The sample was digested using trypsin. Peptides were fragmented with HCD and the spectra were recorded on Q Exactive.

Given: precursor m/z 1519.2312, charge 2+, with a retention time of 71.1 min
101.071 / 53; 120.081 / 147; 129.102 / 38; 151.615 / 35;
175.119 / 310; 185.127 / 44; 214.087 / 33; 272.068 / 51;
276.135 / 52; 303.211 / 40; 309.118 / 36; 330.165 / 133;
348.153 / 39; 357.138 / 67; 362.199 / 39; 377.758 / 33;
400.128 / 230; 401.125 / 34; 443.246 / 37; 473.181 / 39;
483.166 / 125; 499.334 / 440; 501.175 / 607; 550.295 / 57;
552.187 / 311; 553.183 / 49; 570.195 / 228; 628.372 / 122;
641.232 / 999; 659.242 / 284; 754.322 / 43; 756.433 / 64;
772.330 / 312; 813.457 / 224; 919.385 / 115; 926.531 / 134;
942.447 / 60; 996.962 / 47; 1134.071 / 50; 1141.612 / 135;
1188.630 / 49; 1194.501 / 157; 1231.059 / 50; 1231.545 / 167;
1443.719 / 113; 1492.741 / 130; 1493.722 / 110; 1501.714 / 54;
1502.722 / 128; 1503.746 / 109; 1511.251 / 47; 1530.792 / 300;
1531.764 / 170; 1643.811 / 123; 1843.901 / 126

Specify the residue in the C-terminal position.
That is arginine (R).

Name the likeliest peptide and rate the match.
(pyro)-QC(cam)QTSALFQFAEISSNTSQLGGAEPVKR 0.99

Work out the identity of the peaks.
101.071 -> immonium Q; 120.081 -> immonium F; 175.119 -> y1; 185.127 -> int AL; 272.068 -> b2; 276.135 -> int FQ; 303.211 -> y2; 330.165 -> int EIS; 348.153 -> int FAE; 400.128 -> b3; 473.181 -> a4; 483.166 -> b4-H2O; 499.334 -> y4; 501.175 -> b4; 570.195 -> b5-H2O; 628.372 -> y5; 641.232 -> b6-H2O; 659.242 -> b6; 754.322 -> b7-H2O; 756.433 -> y7; 772.330 -> b7; 813.457 -> y8; 919.385 -> b8; 926.531 -> y9; 1141.612 -> y11; 1530.792 -> y15

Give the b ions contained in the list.
b2, b3, b4, b6, b7 and b8.

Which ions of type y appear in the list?
y1, y2, y4, y5, y7, y8, y9, y11 and y15.